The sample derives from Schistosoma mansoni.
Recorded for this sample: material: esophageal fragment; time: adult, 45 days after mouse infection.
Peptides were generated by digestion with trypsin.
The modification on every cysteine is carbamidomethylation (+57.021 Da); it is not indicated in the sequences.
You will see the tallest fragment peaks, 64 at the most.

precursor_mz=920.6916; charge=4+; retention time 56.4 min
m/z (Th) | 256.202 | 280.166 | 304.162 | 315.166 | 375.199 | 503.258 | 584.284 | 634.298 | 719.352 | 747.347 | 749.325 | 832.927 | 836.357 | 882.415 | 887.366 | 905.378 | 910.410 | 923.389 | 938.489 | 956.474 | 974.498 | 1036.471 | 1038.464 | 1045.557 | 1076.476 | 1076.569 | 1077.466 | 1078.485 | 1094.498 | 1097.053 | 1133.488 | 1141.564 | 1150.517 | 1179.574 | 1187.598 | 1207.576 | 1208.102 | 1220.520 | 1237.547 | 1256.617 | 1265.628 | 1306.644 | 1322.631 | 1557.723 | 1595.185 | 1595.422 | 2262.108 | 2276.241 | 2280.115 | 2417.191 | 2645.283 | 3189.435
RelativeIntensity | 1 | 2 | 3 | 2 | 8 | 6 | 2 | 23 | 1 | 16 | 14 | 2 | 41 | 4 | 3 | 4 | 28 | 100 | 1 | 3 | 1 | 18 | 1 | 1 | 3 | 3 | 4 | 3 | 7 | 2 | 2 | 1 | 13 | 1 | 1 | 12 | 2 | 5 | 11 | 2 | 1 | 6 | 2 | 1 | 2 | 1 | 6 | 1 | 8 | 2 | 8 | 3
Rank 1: RYTYYYPSIVTTRPLSSSGSYSNLSSDMQAER (firm)
Formula: C160H243N43O55S
Precursor mass error: +3.1 ppm
Intensity explained: 89%
Bonds covered: 19 of 31
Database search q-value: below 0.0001
Precursor neutral mass: 3678.737 Da
Order not shown by the fragments: R1-Y4, P7-S8, T11-R13, P14-G19, E31-R32
Fragment matches: 304.162 is y2, 375.199 is y3, 503.258 is y4, 634.298 is y5, 749.325 is y6, 836.357 is y7, 923.389 is y8, 1036.471 is y9, 1150.517 is y10, 1237.547 is y11, 584.284 is b4, 747.347 is b5, 910.410 is b6, 1094.498 is b8, 1207.576 is b9, 1306.644 is b10, 832.927 is b13 2+, 1097.053 is b19 2+, 2280.115 is b20, 1265.628 is b22 2+, 1322.631 is b23 2+, 905.378 is y8-H2O, 1133.488 is y10-NH3, 1220.520 is y11-NH3, 1076.476 is b8-H2O, 1077.466 is b8-NH3, 2262.108 is b20-H2O, 1256.617 is b22-H2O 2+, 719.352 is a5, 882.415 is a6, 315.166 is SNL internal